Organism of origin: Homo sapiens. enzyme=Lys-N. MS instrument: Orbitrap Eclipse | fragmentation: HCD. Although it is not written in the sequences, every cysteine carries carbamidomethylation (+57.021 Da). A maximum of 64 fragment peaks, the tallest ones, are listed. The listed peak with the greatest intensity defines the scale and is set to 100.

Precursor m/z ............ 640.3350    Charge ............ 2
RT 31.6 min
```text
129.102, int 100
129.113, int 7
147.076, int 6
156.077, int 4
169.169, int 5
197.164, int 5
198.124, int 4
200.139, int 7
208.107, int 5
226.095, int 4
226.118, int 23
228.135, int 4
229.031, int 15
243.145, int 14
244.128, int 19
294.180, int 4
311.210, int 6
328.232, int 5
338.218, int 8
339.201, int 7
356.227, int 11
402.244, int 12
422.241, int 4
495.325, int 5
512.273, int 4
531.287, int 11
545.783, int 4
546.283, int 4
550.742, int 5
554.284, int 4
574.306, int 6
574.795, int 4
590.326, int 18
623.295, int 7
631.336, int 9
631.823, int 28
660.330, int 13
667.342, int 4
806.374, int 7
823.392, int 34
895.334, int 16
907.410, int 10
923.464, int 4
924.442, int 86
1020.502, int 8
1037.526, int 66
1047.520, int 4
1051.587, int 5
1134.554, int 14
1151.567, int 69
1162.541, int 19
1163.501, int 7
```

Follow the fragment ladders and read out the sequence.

In neutral form, the 2+ precursor at m/z 640.3350 has a mass of 1278.655 Da.

The y ladder begins at 19.018 (water plus a proton) and is read from the C-terminus:
y 402.244: +383.226 = an unresolved gap
y 531.287: +129.043 = E
y 660.330: +129.043 = E
y 823.392: +163.062 = Y
y 924.442: +101.050 = T
y 1037.526: +113.084 = L/I
y 1151.567: +114.041 = N
The last y ion falls 128.10 short of MH+, which corresponds to K

b series, N-terminal residue first, counted from a proton (1.007):
b2 243.145: +242.138 = maybe E + L/I, or K + N; order not shown
b3 356.227: +113.082 = L/I

These steps get as far as KNLTYEE[383.226], leaving the gaps open. Each L may be isoleucine.

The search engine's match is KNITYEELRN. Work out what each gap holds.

The gap of 383.226 is LRN, calculated 383.228.
The peptide's calculated mass is 1278.657 Da.

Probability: 99%
Peak labels: 129.11 (Imm-R) | 200.14 (int(NI-CO)) | 226.12 (b2-NH3) | 228.14 (int(NI)) | 243.15 (b2) | 328.23 (a3) | 338.22 (b3-H2O) | 339.20 (b3-NH3) | 356.23 (b3) | 402.24 (y3) | 531.29 (y4) | 574.31 (b9(2+)) | 631.34 (p-H2O(2+)) | 631.82 (p-NH3(2+)) | 660.33 (y5) | 806.37 (y6-NH3) | 823.39 (y6) | 907.41 (y7-NH3) | 924.44 (y7) | 1020.50 (y8-NH3) | 1037.53 (y8) | 1134.55 (y9-NH3) | 1151.57 (y9)